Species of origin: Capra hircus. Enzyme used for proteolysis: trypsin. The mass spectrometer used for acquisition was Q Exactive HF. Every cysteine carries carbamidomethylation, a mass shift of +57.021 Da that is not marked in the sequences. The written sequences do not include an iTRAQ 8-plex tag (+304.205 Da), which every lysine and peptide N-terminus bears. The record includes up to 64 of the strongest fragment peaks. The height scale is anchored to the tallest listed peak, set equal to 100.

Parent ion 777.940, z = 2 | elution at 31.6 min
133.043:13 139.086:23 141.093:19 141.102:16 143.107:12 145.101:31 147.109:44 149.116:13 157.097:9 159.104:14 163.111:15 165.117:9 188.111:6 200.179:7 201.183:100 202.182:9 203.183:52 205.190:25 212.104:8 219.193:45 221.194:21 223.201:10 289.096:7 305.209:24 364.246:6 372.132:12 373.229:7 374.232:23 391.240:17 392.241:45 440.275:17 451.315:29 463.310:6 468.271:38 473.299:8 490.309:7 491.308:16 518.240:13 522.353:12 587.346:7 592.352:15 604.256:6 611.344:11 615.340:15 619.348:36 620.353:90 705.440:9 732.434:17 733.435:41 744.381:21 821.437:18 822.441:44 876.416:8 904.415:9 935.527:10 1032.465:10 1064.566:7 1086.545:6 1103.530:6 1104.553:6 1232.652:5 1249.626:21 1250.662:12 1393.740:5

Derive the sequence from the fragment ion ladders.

The precursor ion at m/z 777.940 carries charge 2+, so its neutral mass is 1553.865 Da.

With water plus a proton (19.018) as the starting point, the y ladder from the C-terminus reads:
y1 451.315: +432.297 = K(+304.21)
y2 611.344: +160.029 = C(+57.02)
y4 822.441: +211.097 = possibly N + P
y5 935.527: +113.086 = L/I
y6 1064.566: +129.039 = E
From the last y ion to the intact peptide (MH+): 490.31 = possibly S + V, after taking off the terminal +304.21

b ladder, starting at 1.007 for a proton, read from the N-terminus:
b1 392.241: +391.234 = S with the terminal +304.21
b2 491.308: +99.067 = V
b3 620.353: +129.045 = E
b4 733.435: +113.082 = L/I
b 1104.553: +371.118 = a gap of unknown composition
From the last b ion to the whole peptide (MH+ - H2O): 432.31 = K(+304.21)

Combined: SVEL[211.097 Da]CK. These steps give only the mass of each gap. Each L may be isoleucine.

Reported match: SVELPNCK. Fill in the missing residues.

211.097 = PN (calculated 211.096)
Its calculated mass is 1553.870 Da, and the precursor gives 1553.865.

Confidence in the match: almost certain
Annotation: 133.043 (immonium C(cam)) | 305.209 (cleaved tag) | 364.246 (a1) | 372.132 (internal PNC) | 392.241 (b1) | 451.315 (y1) | 463.310 (a2) | 468.271 (y5^2) | 473.299 (b2-18) | 491.308 (b2) | 592.352 (a3) | 611.344 (y2) | 620.353 (b3) | 705.440 (a4) | 733.435 (b4) | 822.441 (y4) | 935.527 (y5) | 1064.566 (y6) | 1086.545 (b7-18) | 1104.553 (b7)